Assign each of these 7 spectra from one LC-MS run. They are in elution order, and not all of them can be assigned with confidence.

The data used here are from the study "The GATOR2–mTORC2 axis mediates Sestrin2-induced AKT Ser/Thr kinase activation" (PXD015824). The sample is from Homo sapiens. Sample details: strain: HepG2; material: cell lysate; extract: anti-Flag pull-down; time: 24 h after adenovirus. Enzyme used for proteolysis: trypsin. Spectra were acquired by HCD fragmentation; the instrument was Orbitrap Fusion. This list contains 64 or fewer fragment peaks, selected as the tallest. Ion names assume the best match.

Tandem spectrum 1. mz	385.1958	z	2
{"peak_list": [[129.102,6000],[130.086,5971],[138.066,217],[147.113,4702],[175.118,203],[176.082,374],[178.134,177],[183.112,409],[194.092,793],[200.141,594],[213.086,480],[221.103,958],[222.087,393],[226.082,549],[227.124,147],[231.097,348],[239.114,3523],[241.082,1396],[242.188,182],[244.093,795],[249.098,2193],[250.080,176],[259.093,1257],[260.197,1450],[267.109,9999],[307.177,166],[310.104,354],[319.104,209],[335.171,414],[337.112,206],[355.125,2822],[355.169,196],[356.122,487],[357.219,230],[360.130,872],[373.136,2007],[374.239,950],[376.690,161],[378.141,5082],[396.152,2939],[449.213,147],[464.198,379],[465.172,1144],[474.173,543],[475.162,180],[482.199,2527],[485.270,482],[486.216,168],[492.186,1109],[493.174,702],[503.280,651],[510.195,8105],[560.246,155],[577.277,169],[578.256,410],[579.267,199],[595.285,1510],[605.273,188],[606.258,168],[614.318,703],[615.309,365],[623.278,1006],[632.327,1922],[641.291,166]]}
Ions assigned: 147.113 [y1], 503.280 [y5], 632.327 [y6], 267.109 [b2], 623.278 [b6], 129.102 [y1-H2O], 130.086 [y1-NH3], 485.270 [y5-H2O], 614.318 [y6-H2O], 249.098 [b2-H2O], 605.273 [b6-H2O], 239.114 [a2], 595.285 [a6]
Assignment: HEGIADK
Certainty: very low, 30%
Competing matches: HEGLADK [very low, 30%]

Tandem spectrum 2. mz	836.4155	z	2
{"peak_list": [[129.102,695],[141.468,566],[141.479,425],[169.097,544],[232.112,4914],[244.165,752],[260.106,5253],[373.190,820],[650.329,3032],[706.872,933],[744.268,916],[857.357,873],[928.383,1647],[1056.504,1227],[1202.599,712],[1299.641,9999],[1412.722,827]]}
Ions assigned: 244.165 [y2], 1202.599 [y11], 1299.641 [y12], 650.329 [y12^2], 1412.722 [y13], 706.872 [y13^2], 260.106 [b2], 373.190 [b3], 129.102 [y1-H2O], 232.112 [a2]
Assignment: C[Carbamidomethyl]VLPEEDSGELAKPK
Certainty: high, 90%
Competing matches: none
Explained intensity: 82%
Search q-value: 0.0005
Residues the ladder does not order: C1-V2, E5-K13, P14-K15

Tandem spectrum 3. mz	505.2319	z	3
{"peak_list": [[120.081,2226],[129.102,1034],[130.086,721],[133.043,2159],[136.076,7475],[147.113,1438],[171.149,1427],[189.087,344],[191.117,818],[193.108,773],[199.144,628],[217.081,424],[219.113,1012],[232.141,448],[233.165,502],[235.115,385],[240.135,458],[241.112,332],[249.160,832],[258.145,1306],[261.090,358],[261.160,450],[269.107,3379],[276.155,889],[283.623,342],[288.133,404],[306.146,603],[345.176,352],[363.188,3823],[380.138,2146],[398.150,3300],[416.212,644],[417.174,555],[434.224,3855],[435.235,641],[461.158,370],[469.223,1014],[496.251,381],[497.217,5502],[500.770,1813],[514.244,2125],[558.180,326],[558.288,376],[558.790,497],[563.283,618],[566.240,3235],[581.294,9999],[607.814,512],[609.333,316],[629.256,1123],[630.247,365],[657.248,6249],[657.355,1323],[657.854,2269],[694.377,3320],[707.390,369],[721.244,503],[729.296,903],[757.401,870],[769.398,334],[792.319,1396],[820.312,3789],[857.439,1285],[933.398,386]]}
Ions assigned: 147.113 [y1], 276.155 [y2], 363.188 [y3], 434.224 [y4], 581.294 [y5], 694.377 [y6], 857.439 [y7], 269.107 [b2], 398.150 [b3], 497.217 [b4], 657.248 [b5], 820.312 [b6], 933.398 [b7], 129.102 [y1-H2O], 130.086 [y1-NH3], 258.145 [y2-H2O], 345.176 [y3-H2O], 416.212 [y4-H2O], 563.283 [y5-H2O], 380.138 [b3-H2O], 241.112 [a2], 469.223 [a4], 629.256 [a5], 792.319 [a6], 189.087 [internal SE-CO], 191.117 [internal FA-CO], 217.081 [internal SE], 219.113 [internal FA], 233.165 [internal IF-CO], 261.090 [internal ME], 261.160 [internal IF], 288.133 [internal FAS-H2O], 306.146 [internal FAS], 120.081 [F immonium], 133.043 [C(cam) immonium], 136.076 [Y immonium]
Assignment: HMEVC[Carbamidomethyl]YIFASEK
Certainty: very high, 99%
Competing matches: none
Explained intensity: 76%
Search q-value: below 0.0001
Residues the ladder does not order: H1-M2

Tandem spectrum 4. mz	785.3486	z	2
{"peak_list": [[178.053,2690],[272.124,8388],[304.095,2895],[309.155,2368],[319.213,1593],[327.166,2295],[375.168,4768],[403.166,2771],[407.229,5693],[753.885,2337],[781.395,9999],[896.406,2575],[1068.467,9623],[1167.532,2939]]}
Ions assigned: 407.229 [y3], 781.395 [y6], 896.406 [y7], 1068.467 [y9], 1167.532 [y10], 272.124 [b3], 403.166 [b4], 375.168 [a4], 304.095 [internal DGM]
Assignment: VDGMVGDDPYNPYK
Certainty: high, 90%
Competing matches: none
Explained intensity: 81%
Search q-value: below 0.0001
Residues the ladder does not order: V1-G3, G6-D7, P9-N11, P12-K14

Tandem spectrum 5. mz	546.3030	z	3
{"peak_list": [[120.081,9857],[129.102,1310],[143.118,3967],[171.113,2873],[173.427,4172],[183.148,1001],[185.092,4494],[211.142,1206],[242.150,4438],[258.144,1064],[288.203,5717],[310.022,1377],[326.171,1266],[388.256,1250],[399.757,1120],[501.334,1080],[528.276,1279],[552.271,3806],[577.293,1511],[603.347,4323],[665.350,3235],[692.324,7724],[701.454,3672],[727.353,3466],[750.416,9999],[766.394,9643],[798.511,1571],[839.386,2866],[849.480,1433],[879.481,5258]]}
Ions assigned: 388.256 [y3], 501.334 [y4], 701.454 [y6], 798.511 [y7], 399.757 [y7^2], 577.293 [b5], 692.324 [b6], 839.386 [b7], 129.102 [y1-H2O], 258.144 [y2-NH3], 120.081 [F immonium]
Assignment: KGIDYDFPSLILQK
Certainty: high, 90%
Competing matches: none
Explained intensity: 31%
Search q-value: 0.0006
Residues the ladder does not order: K1-Y5, S9-L10, L12-K14

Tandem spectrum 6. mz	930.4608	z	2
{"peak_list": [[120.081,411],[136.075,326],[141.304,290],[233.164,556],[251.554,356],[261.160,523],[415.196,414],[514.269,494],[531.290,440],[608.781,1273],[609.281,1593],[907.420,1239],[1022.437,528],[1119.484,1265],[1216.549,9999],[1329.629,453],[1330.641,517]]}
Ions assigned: 907.420 [y7], 1022.437 [y8], 1119.484 [y9], 1216.549 [y10], 608.781 [y10^2], 1329.629 [y11], 261.160 [b2], 531.290 [b5], 514.269 [b5-NH3], 233.164 [a2], 120.081 [F immonium], 609.281 [y10^2 isotope], 1330.641 [y11 isotope]
Assignment: LFVGNLPPDITEEEMR
Certainty: high, 90%
Competing matches: none
Explained intensity: 93%
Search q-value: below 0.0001
Residues the ladder does not order: L1-F2, V3-N5, I10-R16

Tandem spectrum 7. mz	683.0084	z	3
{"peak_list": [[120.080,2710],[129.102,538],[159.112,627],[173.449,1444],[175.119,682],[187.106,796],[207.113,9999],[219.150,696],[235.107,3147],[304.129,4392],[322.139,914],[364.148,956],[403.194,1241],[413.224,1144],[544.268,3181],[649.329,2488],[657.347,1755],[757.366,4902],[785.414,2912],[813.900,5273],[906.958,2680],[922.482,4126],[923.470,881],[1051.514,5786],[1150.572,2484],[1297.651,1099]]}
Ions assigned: 175.119 [y1], 413.224 [y3], 207.113 [y3^2], 544.268 [y4], 657.347 [y5], 785.414 [y6], 922.482 [y7], 1051.514 [y8], 1150.572 [y9], 1297.651 [y10], 649.329 [y10^2], 757.366 [y12^2], 813.900 [y13^2], 906.958 [y15^2], 235.107 [b2], 322.139 [b3], 304.129 [b3-H2O], 403.194 [b4-H2O], 159.112 [internal SV-CO], 187.106 [internal SV], 364.148 [internal SEF], 120.080 [F immonium]
Assignment: SFSVISEFVEHQIMHTR
Certainty: very high, 99%
Competing matches: none
Explained intensity: 95%
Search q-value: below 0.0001
Residues the ladder does not order: S1-F2, S6-E7, H15-T16